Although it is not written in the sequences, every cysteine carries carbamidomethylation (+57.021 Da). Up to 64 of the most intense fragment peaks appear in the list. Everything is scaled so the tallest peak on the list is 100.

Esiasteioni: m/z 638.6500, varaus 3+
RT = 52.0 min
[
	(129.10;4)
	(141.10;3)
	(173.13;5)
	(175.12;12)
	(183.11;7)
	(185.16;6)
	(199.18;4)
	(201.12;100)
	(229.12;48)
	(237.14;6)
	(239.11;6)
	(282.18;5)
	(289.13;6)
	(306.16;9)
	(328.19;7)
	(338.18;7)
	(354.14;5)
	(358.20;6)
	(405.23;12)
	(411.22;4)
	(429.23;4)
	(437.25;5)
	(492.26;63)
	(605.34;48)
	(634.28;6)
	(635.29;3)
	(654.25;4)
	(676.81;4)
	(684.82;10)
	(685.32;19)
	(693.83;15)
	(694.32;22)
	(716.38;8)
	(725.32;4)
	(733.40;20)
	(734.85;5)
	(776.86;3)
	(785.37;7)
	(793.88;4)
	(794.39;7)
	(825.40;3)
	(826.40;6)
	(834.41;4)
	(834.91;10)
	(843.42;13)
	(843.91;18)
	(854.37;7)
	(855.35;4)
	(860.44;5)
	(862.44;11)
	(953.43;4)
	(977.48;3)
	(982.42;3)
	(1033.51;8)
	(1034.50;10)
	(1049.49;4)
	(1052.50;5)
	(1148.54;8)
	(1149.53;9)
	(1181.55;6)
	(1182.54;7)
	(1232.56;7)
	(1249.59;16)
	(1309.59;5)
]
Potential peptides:
1. DLVTVHTDGNEQLSVMR, 0.70
2. DLVSIHTDGNEQLSVMR, 0.25
The fragments do not clearly separate these candidates.
What each peak is, taking the likeliest candidate:
175.12	y1
306.16	y2
405.23	y3
492.26	y4
605.34	y5
733.40	y6
862.44	y7
1033.51	y9
1148.54	y10
1249.59	y11
693.83	y12++
793.88	y14++
843.42	y15++
229.12	b2
328.19	b3
429.23	b4
1052.50	b10
1181.55	b11
1309.59	b12
289.13	y2-NH3
716.38	y6-NH3
358.20	y6-H2O++
1232.56	y11-NH3
684.82	y12-H2O++
685.32	y12-NH3++
734.85	y13-NH3++
785.37	y14-NH3++
834.41	y15-H2O++
834.91	y15-NH3++
411.22	b4-H2O
1034.50	b10-H2O
201.12	a2
237.14	VH internal
239.11	HT internal
338.18	TVH internal
354.14	HTD internal
437.25	VTVH internal
794.39	y14++ iso1
1182.54	b11 iso1

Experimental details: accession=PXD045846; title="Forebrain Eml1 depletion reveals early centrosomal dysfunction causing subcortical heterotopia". In terms of species, the sample is from Mus musculus. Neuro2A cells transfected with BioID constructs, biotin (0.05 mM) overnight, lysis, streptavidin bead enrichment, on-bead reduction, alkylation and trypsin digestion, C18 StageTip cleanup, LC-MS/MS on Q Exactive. Sample conditions: strain: Neuro2A; material: cells; genotype: BioID-EML1 wild type; treatment: biotin; dose: 0.05 mM; extract: streptavidin pull-down of biotinylated proteins. Cleaved with trypsin. For these measurements the instrument was Q Exactive and fragmentation was done by HCD.